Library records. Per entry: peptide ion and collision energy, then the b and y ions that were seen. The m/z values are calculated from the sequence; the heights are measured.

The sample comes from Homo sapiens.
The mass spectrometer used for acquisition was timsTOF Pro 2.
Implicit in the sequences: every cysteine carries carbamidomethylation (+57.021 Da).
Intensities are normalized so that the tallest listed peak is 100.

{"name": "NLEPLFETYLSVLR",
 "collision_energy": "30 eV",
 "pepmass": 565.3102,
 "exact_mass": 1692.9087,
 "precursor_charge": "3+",
 "masses": [357.177, 387.271, 474.303, 587.388, 714.382, 750.451, 843.425, 851.499, 944.472, 980.541, 1107.536],
 "heights": [51, 36, 48, 100, 34, 43, 71, 97, 31, 52, 68],
 "assignment": ["b3", "y3", "y4", "y5", "b6", "y6", "b7", "y7", "b8", "y8", "b9"]}

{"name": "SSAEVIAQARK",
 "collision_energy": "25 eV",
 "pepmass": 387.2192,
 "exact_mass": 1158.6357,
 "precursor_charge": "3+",
 "masses": [375.151, 474.219, 493.293, 502.310, 536.809, 573.347, 686.431, 785.499, 914.542, 985.579],
 "heights": [23, 68, 70, 54, 52, 100, 57, 59, 29, 27],
 "assignment": ["b4", "b5", "y9^2", "y4", "y10^2", "y5", "y6", "y7", "y8", "y9"]}

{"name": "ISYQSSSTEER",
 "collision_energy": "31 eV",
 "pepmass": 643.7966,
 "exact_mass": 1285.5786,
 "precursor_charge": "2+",
 "masses": [304.162, 364.187, 433.204, 492.245, 534.252, 621.284, 666.309, 708.316, 753.341, 795.348, 923.406, 1086.470, 1173.502],
 "heights": [54, 48, 66, 6, 57, 28, 14, 58, 34, 100, 97, 23, 43],
 "assignment": ["y2", "b3", "y3", "b4", "y4", "y5", "b6", "y6", "b7", "y7", "y8", "y9", "y10"]}

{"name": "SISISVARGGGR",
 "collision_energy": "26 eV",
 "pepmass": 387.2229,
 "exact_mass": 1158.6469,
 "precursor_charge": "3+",
 "masses": [232.140, 288.155, 346.183, 380.215, 436.757, 480.273, 502.284, 573.322, 672.390, 759.422, 959.538],
 "heights": [24, 23, 30, 61, 21, 100, 16, 15, 12, 38, 12],
 "assignment": ["y2", "b3", "y4", "y8^2", "y9^2", "y10^2", "y5", "y6", "y7", "y8", "y10"]}

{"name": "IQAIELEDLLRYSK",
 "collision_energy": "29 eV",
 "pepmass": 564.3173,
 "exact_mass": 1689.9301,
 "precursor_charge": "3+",
 "masses": [242.150, 313.187, 390.242, 397.208, 426.271, 512.277, 553.309, 555.314, 568.819, 633.340, 647.872, 666.393, 689.882, 725.401, 772.920, 779.477, 789.430, 797.440, 894.504, 912.467, 1023.547, 1136.631, 1265.674],
 "heights": [39, 77, 43, 84, 9, 83, 29, 16, 71, 100, 39, 49, 62, 100, 52, 53, 33, 7, 48, 35, 90, 34, 73],
 "assignment": ["b2", "b3", "y6^2", "y3", "b4", "y8^2", "y4", "b5", "y9^2", "y10^2", "b11^2", "y5", "y11^2", "y12^2", "b13^2", "y6", "y13^2", "b7", "y7", "b8", "y8", "y9", "y10"]}

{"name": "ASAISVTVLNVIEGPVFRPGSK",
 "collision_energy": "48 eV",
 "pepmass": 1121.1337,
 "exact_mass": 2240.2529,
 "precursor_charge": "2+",
 "masses": [343.198, 388.219, 544.320, 630.346, 729.414, 842.498, 887.510, 944.531, 1073.574, 1399.769, 1512.853, 1611.922],
 "heights": [100, 76, 77, 16, 81, 52, 33, 28, 25, 27, 59, 69],
 "assignment": ["b4", "y4", "y5", "b7", "b8", "b9", "y8", "y9", "y10", "y13", "y14", "y15"]}

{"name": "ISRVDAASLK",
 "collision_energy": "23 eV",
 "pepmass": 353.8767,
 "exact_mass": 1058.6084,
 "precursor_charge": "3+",
 "masses": [260.197, 286.164, 321.682, 347.229, 352.203, 357.201, 357.224, 418.266, 430.253, 456.293, 457.259, 473.769, 489.303, 571.320, 604.330, 642.357, 703.398, 713.394, 800.426],
 "heights": [9, 6, 8, 12, 4, 7, 4, 5, 5, 5, 3, 100, 9, 13, 6, 12, 8, 4, 16],
 "assignment": ["y2", "b5^2", "b6^2", "y3", "y7^2", "b7^2", "b3", "y4", "y8^2", "b4", "b9^2", "y9^2", "y5", "b5", "y6", "b6", "y7", "b7", "b8"]}